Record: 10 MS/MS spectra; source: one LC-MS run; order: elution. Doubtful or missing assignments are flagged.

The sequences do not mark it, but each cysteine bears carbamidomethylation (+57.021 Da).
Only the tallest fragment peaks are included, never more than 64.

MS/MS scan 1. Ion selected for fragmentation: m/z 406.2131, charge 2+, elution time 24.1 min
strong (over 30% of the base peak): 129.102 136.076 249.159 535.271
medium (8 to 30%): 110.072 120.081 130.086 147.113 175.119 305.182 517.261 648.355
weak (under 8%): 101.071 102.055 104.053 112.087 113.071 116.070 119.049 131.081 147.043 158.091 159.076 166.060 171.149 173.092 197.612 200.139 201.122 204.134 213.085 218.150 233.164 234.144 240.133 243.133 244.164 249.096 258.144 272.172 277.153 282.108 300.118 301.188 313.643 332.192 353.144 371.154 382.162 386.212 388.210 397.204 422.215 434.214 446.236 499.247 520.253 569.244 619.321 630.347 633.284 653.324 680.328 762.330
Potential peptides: {"YIETSAK": "65%", "YLETSAK": "30%"}
Peak annotations (top candidate): {"immonium E": 102.055, "y_1-H2O+": 129.102, "y_1-NH3+": 130.086, "internal SA-CO": 131.081, "immonium Y": 136.076, "y_1+": 147.113, "internal SA": 159.076, "y_2-H2O+": 200.139, "y_2-NH3+": 201.122, "y_2+": 218.150, "internal IE": 243.133, "a_2+": 249.159, "b_2+": 277.153, "y_3+": 305.182, "precursor-H2O++": 397.204, "y_5-H2O+": 517.261, "y_5+": 535.271, "y_6-H2O+": 630.347, "y_6+": 648.355}

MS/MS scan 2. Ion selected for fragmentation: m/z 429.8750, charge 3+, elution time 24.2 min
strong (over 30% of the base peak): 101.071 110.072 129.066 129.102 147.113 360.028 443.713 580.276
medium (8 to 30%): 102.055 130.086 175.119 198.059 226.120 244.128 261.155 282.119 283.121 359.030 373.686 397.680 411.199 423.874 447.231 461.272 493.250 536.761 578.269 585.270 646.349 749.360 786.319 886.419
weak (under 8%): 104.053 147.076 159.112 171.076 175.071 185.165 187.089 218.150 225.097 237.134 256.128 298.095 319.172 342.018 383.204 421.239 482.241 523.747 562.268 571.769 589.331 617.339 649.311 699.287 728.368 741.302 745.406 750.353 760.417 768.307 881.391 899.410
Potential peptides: {"GASSVHCQSLNK": "99%"}
Peak annotations: {"a_2+": 101.071, "immonium H": 110.072, "b_2+": 129.066, "y_1-H2O+": 129.102, "y_1-NH3+": 130.086, "internal SS-CO": 147.076, "y_1+": 147.113, "internal SS": 175.071, "internal VH": 237.134, "y_2-NH3+": 244.128, "y_2+": 261.155, "internal HC": 298.095, "internal SSVH": 411.199, "precursor-H2O+++": 423.874, "y_7++": 443.713, "y_4+": 461.272, "y_8++": 493.250, "y_9++": 536.761, "y_10-NH3++": 571.769, "y_10++": 580.276, "y_5+": 589.331, "b_7+": 699.287, "y_6+": 749.360, "y_7+": 886.419}

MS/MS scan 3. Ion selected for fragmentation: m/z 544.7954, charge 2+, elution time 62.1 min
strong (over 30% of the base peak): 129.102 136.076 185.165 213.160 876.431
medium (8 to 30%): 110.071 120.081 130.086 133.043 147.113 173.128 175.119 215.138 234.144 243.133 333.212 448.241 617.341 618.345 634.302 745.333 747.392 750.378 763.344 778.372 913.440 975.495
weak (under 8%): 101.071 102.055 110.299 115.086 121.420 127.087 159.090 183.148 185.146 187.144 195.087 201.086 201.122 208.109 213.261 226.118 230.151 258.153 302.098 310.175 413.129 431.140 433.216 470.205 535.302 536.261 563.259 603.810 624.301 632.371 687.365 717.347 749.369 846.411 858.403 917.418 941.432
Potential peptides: {"IVLEADDVSK": "99%"}
Peak annotations: {"immonium E": 102.055, "y_1-H2O+": 129.102, "y_1-NH3+": 130.086, "y_1+": 147.113, "a_2+": 185.165, "internal EA": 201.086, "b_2+": 213.160, "internal LE-CO": 215.138, "y_2+": 234.144, "internal LE": 243.133, "internal ADD": 302.098, "y_3+": 333.212, "internal EADD": 431.140, "y_4+": 448.241, "y_5+": 563.259, "y_6+": 634.302, "y_7-H2O+": 745.333, "y_7+": 763.344, "y_8+": 876.431, "y_9+": 975.495}

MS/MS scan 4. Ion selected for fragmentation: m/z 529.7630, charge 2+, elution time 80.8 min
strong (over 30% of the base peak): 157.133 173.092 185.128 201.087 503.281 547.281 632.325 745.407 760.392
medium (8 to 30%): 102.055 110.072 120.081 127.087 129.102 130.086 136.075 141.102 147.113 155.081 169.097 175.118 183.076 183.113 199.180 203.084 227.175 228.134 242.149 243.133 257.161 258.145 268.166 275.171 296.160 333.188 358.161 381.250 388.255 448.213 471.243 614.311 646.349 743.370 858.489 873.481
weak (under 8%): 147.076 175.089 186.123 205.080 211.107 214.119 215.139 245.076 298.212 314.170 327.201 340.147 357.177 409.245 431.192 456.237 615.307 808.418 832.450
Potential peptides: {"AMVEALAAPAD": "90%"}
Peak annotations: {"immonium E": 102.055, "a_2+": 175.089, "b_2+": 203.084, "y_2+": 205.080, "b_4+": 431.192, "b_6+": 615.307}
Likely interfering peptide: EAILEDLQK (2+, m/z 529.79): y_1+ 147.113, b_2+ 201.087, y_2+ 275.171, b_3+ 314.170, y_3+ 388.255, y_4+ 503.281, y_5+ 632.325, y_6+ 745.407, y_7+ 858.489

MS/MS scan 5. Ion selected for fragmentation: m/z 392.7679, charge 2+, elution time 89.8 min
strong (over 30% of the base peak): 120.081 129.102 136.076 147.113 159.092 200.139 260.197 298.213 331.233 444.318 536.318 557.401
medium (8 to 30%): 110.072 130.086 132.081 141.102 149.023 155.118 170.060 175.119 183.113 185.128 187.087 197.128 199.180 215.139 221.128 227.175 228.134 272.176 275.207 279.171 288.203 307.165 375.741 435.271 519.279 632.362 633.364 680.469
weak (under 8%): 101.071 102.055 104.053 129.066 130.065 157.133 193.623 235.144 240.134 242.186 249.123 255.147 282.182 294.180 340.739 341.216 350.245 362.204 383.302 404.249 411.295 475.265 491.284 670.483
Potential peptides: {"NLILALK": "99%"}
Peak annotations: {"y_1-H2O+": 129.102, "y_1-NH3+": 130.086, "y_1+": 147.113, "a_2+": 200.139, "b_2+": 228.134, "y_2-H2O+": 242.186, "y_2+": 260.197, "internal ILA": 298.213, "y_3+": 331.233, "b_3+": 341.216, "internal LILA": 411.295, "y_4+": 444.318, "y_5+": 557.401, "y_6+": 670.483}

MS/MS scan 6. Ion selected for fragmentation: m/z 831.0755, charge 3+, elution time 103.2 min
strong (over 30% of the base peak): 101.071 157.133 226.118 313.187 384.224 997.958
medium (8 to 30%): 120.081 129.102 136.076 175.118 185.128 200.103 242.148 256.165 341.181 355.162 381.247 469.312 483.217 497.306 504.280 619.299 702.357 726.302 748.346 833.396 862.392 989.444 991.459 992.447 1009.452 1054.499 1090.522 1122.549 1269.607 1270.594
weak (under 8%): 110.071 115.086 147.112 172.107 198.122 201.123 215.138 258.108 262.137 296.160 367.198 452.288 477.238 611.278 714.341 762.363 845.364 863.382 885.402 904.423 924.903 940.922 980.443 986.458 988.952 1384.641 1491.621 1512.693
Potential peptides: {"ALQALPQEQQDFLFNEDNKDK": "99%"}
Peak annotations: {"immonium Q": 101.071, "immonium F": 120.081, "y_1-H2O+": 129.102, "y_1+": 147.112, "a_2+": 157.133, "internal QA-CO": 172.107, "b_2+": 185.128, "internal PQ-CO": 198.122, "internal QA": 200.103, "internal PQ": 226.118, "internal LQ": 242.148, "internal QE": 258.108, "y_2+": 262.137, "b_3-NH3+": 296.160, "b_3+": 313.187, "internal PQE": 355.162, "b_4-NH3+": 367.198, "b_4+": 384.224, "a_5+": 469.312, "internal PQEQ": 483.217, "b_5+": 497.306, "y_4+": 504.280, "internal PQEQQ": 611.278, "y_5+": 619.299, "internal PQEQQD": 726.302, "y_6+": 748.346, "y_7-NH3+": 845.364, "y_7+": 862.392, "y_14++": 885.402, "y_15-NH3++": 940.922, "y_16-H2O++": 988.952, "y_16-NH3++": 989.444, "y_8-H2O+": 991.459, "y_16++": 997.958, "y_8+": 1009.452, "y_17++": 1054.499, "y_9+": 1122.549, "y_10+": 1269.607, "y_11+": 1384.641, "y_12+": 1512.693}

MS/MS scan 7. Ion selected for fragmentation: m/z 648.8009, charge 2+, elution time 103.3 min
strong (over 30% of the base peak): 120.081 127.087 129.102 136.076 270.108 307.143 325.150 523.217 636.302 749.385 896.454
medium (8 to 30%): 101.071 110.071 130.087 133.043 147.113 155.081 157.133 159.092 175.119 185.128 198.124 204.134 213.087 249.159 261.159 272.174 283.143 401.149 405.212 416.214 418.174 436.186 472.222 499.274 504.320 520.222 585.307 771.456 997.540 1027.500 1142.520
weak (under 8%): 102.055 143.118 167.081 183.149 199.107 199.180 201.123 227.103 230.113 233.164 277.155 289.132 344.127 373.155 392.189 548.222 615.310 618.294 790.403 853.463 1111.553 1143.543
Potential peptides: {"GPDMFLLSECK": "99%"}
Peak annotations: {"immonium E": 102.055, "immonium F": 120.081, "a_2+": 127.087, "y_1-H2O+": 129.102, "y_1-NH3+": 130.087, "immonium C(cam)": 133.043, "y_1+": 147.113, "b_2+": 155.081, "internal LS": 201.123, "internal PD": 213.087, "internal FL-CO": 233.164, "internal FL": 261.159, "b_3+": 270.108, "y_2-H2O+": 289.132, "y_2+": 307.143, "internal PDM": 344.127, "a_4+": 373.155, "b_4+": 401.149, "y_3-H2O+": 418.174, "y_3+": 436.186, "a_5+": 520.222, "y_4+": 523.217, "b_5+": 548.222, "y_5-H2O+": 618.294, "y_5+": 636.302, "y_6+": 749.385, "y_7+": 896.454, "y_8+": 1027.500, "y_9+": 1142.520}

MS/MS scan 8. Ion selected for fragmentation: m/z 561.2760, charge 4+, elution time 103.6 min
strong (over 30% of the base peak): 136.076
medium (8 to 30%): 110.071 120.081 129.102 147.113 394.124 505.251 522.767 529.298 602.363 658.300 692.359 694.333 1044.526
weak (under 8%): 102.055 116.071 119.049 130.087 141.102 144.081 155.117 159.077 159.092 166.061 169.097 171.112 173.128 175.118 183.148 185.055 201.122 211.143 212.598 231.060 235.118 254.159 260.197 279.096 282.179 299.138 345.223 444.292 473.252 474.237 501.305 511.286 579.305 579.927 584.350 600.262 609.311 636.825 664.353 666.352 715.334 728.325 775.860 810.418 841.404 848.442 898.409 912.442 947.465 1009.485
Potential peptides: {"KIASEYYDDLPHYNSWIK": "99%"}
Peak annotations: {"immonium E": 102.055, "immonium H": 110.071, "y_1-H2O+": 129.102, "y_1-NH3+": 130.087, "immonium Y": 136.076, "y_1+": 147.113, "internal AS": 159.077, "immonium W": 159.092, "internal DD": 231.060, "internal PH": 235.118, "y_2+": 260.197, "internal YD": 279.096, "internal YDD": 394.124, "y_7++": 474.237, "a_5+": 501.305, "b_5-H2O+": 511.286, "y_8++": 522.767, "b_5+": 529.298, "y_9++": 579.305, "y_10++": 636.825, "b_6+": 692.359, "y_11++": 694.333, "y_12++": 775.860, "y_6+": 810.418, "y_7+": 947.465, "y_8+": 1044.526}
Likely interfering peptide: LPALQM[Oxidation]FMR (2+, m/z 561.79): y_1+ 175.118, b_2+ 211.143, b_3+ 282.179, y_4+ 600.262, y_5+ 728.325, y_6+ 841.404, y_7+ 912.442

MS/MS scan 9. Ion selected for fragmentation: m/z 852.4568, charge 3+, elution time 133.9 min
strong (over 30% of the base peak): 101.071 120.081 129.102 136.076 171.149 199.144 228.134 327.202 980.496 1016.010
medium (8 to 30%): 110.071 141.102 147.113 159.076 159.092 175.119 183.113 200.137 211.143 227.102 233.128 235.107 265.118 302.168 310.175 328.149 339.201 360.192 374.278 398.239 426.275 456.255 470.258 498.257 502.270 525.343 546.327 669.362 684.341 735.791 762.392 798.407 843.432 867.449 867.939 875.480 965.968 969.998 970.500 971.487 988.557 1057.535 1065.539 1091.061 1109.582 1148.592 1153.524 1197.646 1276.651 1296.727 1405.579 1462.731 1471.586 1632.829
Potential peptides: {"VVQVVAPETGLWQCLLSEGDKVK": "99%"}
Peak annotations: {"immonium Q": 101.071, "y_1-H2O+": 129.102, "y_1+": 147.113, "internal TG": 159.076, "immonium W": 159.092, "a_2+": 171.149, "b_2+": 199.144, "internal VQ-CO": 200.137, "internal PE": 227.102, "internal VQ": 228.134, "b_3-NH3+": 310.175, "b_3+": 327.202, "internal PET": 328.149, "y_3+": 374.278, "internal QVVA": 398.239, "b_4+": 426.275, "internal PETGL": 498.257, "b_5+": 525.343, "y_5+": 546.327, "y_7+": 762.392, "y_15++": 867.449, "y_8+": 875.480, "y_17-H2O++": 971.487, "y_17++": 980.496, "y_9+": 988.557, "y_18++": 1016.010, "y_19++": 1065.539, "y_10+": 1148.592, "y_11+": 1276.651, "y_12+": 1462.731, "y_14+": 1632.829}

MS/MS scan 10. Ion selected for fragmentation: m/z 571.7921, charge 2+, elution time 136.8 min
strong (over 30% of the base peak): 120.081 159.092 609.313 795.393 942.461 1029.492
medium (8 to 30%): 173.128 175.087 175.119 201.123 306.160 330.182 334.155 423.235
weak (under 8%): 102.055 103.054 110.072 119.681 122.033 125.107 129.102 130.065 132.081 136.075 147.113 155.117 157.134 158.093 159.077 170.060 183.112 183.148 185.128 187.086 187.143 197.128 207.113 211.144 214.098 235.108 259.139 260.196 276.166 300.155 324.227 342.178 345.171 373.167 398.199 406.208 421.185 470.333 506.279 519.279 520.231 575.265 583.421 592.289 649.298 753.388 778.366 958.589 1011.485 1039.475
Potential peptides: {"LSFWWFTR": "99%"}
Peak annotations: {"immonium F": 120.081, "y_1-NH3+": 158.093, "immonium W": 159.092, "a_2+": 173.128, "y_1+": 175.119, "b_2-H2O+": 183.112, "b_2+": 201.123, "internal SF-CO": 207.113, "internal SF": 235.108, "y_2-NH3+": 259.139, "y_2+": 276.166, "internal FW-CO": 306.160, "b_3-H2O+": 330.182, "internal FW": 334.155, "internal WW-CO": 345.171, "internal WW": 373.167, "y_5++": 398.199, "y_3-NH3+": 406.208, "internal SFW": 421.185, "y_3+": 423.235, "internal FWW": 520.231, "y_4-NH3+": 592.289, "y_4+": 609.313, "y_5-NH3+": 778.366, "y_5+": 795.393, "y_6+": 942.461, "y_7-H2O+": 1011.485, "y_7+": 1029.492}

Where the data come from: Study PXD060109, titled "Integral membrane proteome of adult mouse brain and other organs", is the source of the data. Origin (species): Mus musculus. Experimental condition: genotype: wild type; material: spleen; extract: integral membrane fraction (carbonate-extracted); time: adult. Proteolysis was carried out with trypsin.